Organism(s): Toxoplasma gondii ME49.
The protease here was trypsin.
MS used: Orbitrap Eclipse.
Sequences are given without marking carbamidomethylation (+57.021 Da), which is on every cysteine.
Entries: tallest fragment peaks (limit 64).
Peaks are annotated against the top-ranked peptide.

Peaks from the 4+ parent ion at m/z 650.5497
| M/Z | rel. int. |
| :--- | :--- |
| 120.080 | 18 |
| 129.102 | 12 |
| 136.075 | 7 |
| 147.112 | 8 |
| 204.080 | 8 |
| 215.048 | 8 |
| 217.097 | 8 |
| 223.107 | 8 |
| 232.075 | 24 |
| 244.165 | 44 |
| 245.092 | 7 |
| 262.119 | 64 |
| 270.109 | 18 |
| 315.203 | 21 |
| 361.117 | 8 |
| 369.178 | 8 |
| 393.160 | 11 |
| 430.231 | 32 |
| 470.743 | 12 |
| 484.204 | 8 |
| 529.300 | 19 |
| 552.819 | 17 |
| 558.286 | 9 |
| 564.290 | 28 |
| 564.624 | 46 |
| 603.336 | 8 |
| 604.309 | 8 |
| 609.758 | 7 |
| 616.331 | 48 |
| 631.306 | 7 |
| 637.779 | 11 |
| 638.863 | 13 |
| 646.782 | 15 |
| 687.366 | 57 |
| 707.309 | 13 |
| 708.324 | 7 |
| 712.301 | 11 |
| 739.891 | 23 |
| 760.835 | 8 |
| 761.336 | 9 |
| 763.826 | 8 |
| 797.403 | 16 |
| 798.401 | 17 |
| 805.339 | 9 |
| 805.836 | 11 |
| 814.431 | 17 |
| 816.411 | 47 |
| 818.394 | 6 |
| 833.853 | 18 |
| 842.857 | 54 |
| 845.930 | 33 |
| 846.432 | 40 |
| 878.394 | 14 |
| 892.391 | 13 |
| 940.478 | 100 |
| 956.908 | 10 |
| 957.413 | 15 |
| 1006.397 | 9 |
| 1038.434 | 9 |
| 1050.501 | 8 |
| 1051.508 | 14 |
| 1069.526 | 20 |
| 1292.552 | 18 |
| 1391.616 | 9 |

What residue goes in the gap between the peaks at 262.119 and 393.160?
The distance between the peaks is 131.041, which fits the residue mass of methionine (M), 131.040.

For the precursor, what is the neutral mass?
Taking the proton mass 1.00728 off the m/z and then multiplying by 4 gives 2598.170 Da.

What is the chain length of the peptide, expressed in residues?
Length: 25 residues.

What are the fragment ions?
y1 +K = 147.112, y2 +P = 244.165, y3 +A = 315.203, y4 +D = 430.231, y5 +V = 529.300, y6 +S = 616.331, y7 +A = 687.366, y8 +E = 816.411, b2 +FN = 262.119, b3 +M = 393.160, b14 2+ = 763.826, b16 2+ +TG = 842.857, b17 2+ +V = 892.391, b18 2+ +E = 956.908, y1-H2O = 129.102, y8-H2O = 798.401, b2-NH3 = 245.092, b15-H2O 2+ = 805.339, b15-NH3 2+ = 805.836, b16-H2O 2+ = 833.853, F immonium = 120.080, b18 2+ isotope = 957.413

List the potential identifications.
FNMPEDKPNHSDGGTGVEASVDAPK
ID confidence: almost certain, 99%

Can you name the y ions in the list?
y1, y2, y3, y4, y5, y6, y7 and y8.

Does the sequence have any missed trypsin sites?
No, none.

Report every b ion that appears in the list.
b2, b3, b14, b16, b17 and b18.

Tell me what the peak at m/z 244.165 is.
mz=244.165; ion=y2; description=the last 2 residues (PK), charge 1+